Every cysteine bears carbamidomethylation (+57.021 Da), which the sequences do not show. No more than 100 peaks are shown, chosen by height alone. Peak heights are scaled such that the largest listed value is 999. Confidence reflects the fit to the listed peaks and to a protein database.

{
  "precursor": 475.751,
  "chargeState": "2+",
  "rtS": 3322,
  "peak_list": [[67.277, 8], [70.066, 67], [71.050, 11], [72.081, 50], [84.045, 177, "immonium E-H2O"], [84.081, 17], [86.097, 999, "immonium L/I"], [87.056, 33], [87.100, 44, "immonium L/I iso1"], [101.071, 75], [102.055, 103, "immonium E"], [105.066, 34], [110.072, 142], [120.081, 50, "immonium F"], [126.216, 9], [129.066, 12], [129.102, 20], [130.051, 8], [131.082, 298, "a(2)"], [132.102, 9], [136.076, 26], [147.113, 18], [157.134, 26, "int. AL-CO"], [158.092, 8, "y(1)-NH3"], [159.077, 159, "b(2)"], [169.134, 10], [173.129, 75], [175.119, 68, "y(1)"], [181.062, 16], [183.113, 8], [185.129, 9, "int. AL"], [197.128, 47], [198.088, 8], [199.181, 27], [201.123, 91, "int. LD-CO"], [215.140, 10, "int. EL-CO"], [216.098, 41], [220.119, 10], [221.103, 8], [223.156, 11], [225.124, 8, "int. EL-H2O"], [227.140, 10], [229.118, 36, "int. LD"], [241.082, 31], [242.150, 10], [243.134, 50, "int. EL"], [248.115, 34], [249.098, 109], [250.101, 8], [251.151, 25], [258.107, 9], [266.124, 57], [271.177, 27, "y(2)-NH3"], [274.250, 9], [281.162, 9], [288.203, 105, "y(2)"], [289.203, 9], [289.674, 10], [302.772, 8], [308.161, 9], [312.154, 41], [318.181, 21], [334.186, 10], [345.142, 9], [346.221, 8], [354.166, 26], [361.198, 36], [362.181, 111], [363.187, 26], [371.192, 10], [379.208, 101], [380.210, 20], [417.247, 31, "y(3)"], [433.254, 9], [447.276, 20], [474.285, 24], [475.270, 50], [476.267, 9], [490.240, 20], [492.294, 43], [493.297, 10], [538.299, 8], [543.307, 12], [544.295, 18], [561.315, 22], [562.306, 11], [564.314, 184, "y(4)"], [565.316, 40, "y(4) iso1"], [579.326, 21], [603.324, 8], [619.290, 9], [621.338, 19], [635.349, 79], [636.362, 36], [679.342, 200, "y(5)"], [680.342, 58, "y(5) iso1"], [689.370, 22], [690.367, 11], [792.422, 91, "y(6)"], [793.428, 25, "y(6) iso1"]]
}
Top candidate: SALDFELR
Confidence: 99%
Mods: none
Molecular formula: C42H67N11O14
Calculated monoisotopic mass: 949.4869 Da
Intensity explained: 59%
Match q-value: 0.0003
Taxon: Drosophila melanogaster

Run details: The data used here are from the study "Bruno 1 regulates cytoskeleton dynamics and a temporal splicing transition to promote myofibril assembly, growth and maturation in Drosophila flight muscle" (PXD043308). Species: Drosophila melanogaster. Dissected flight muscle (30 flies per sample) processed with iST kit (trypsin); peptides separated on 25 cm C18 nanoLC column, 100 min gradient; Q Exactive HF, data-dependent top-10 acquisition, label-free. The sample: material: flight muscle. Protease for the digest: trypsin. Setup: Q Exactive HF, HCD.